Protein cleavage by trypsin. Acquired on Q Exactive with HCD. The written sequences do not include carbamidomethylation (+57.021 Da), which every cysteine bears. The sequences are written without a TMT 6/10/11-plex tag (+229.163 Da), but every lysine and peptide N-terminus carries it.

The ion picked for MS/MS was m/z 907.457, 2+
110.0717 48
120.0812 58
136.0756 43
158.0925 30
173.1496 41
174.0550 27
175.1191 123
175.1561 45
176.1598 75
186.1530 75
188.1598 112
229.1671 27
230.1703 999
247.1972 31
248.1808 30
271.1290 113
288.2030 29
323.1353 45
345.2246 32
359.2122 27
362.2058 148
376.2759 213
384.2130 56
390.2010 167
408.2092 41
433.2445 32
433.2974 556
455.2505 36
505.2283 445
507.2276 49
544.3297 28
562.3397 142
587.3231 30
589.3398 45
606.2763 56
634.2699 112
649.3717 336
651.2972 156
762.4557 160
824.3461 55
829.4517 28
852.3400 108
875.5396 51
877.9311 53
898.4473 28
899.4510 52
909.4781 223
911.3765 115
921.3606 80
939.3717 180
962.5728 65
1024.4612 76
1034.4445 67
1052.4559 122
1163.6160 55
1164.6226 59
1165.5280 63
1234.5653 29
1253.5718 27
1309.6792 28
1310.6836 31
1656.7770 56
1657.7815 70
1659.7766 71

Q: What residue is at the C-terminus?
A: K, that is, lysine.

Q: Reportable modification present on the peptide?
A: Yes. Mods: dioxidation on W4.

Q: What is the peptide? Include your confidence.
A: CDEW[Dioxidation]SIISEGK
Certainty: fairly confident, 90%
Alternative assignments: none

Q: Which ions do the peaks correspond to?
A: intact tag at 230.1703 | a1 at 362.2058 | y1 at 376.2759 | b1 at 390.2010 | y2 at 433.2974 | b2 at 505.2283 | y3-H2O at 544.3297 | y3 at 562.3397 | a3 at 606.2763 | b3 at 634.2699 | y4 at 649.3717 | y5 at 762.4557 | a4 at 824.3461 | b4 at 852.3400 | y6 at 875.5396 | precursor-H2O²⁺ at 898.4473 | a5 at 911.3765 | b5-H2O at 921.3606 | b5 at 939.3717 | y7 at 962.5728 | a6 at 1024.4612 | b6-H2O at 1034.4445 | b6 at 1052.4559 | y8-NH3 at 1163.6160 | y8-NH3 13C at 1164.6226 | b8-H2O at 1234.5653 | y9 at 1309.6792 | y9 13C at 1310.6836

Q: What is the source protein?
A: Serotransferrin (Tf, Q921I1), residues 373 to 383; it is shared, with other genes numbering 1.